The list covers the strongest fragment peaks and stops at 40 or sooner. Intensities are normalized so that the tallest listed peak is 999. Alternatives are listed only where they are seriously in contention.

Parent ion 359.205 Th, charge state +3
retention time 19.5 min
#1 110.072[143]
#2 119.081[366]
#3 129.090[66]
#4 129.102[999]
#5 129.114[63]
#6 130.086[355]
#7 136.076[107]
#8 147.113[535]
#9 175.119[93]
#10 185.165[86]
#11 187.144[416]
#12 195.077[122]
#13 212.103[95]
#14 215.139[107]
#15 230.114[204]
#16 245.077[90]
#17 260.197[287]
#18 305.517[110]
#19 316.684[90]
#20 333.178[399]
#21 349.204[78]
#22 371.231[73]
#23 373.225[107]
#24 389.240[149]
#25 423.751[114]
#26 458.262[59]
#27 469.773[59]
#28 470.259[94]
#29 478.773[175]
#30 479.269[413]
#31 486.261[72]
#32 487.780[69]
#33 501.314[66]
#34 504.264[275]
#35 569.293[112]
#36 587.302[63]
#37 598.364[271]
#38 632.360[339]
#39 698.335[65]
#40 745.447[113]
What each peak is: 147.113 y1 +K | 260.197 y2 +L | 389.240 y3 +E | 504.264 y4 +D | 632.360 y5 +K | 316.684 y5(2+) | 745.447 y6 +L | 373.225 y6(2+) | 423.751 y7(2+) +T | 487.780 y8(2+) +Q | 230.114 b2 +TQ | 129.102 y1-H2O | 130.086 y1-NH3 | 371.231 y3-H2O | 486.261 y4-H2O | 478.773 y8-H2O(2+) | 479.269 y8-NH3(2+) | 212.103 b2-H2O | 187.144 TL-CO internal | 215.139 TL internal | 245.077 DE internal | 458.262 TLKD internal
Potential peptides: {"TQTLKDELK": 0.99}
Theoretical neutral mass: 1074.5921 Da | Explained intensity: 68% | Protein: Prostaglandin-H2 D-isomerase (Ptgds, O09114) | Measured neutral mass: 1074.593 Da

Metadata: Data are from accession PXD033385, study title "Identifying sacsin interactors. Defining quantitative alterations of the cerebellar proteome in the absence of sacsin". The study covers Homo sapiens and Mus musculus. Sample conditions: strain: C57BL/6; material: cerebellum; genotype: Sacs knockout; extract: whole tissue lysate (8 M urea); method: Orbitrap Exploris 480. The protein sample was treated with trypsin for digestion. The technique used to fragment the peptides was HCD.